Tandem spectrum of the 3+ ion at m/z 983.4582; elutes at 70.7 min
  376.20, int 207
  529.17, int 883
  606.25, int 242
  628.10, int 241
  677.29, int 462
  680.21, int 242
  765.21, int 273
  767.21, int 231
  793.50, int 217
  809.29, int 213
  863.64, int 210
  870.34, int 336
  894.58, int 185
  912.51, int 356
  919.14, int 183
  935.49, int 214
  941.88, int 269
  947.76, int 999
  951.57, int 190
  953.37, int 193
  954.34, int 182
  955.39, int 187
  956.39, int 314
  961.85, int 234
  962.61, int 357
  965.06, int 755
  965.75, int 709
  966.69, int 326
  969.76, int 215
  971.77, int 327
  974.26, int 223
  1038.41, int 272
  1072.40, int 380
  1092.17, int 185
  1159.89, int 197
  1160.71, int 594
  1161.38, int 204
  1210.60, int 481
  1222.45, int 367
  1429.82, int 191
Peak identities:
- 529.17: y4
- 628.10: y5
- 765.21: y6
- 1038.41: y9
- 680.21: b4
- 767.21: b5
- 1222.45: b9
- 956.39: b15^2+
- 1092.17: b18^2+
- 1160.71: b19^2+
- 1210.60: b20^2+
- 863.64: y15^2+ or y23^3+
Peptide: (+229.16)-MYGVSPWGDSPIDFEDSAHVPC(+57.02)PR
Conf.: 90%
Modifications: a TMT 6/10/11-plex tag on the N-terminus and carbamidomethylation on C22
Chemical formula: C128[13C]4H191N32[15N]O40S2
Matched intensity: 33%
Bonds covered: 7 of 23
Precursor neutral mass: 2947.353 Da
Peptide ends: one end was not made by the enzyme
Residues the ladder does not order: M1-V4, P6-D9, S10-E15, D16-A18, P21-R24

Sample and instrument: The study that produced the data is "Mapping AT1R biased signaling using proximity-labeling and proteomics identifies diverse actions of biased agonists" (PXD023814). Species sampled: Homo sapiens. The sample: material: cells (streptavidin-enriched proximity-labeled proteins); genotype: doxycycline-inducible AT1R-APEX overexpression; extract: biotin-streptavidin enrichment; method: TMT multiplexed labeling, Orbitrap. Digestion: trypsin. Fragmentation was carried out by CID. Fragment masses are of low resolution, good to about 0.5 m/z.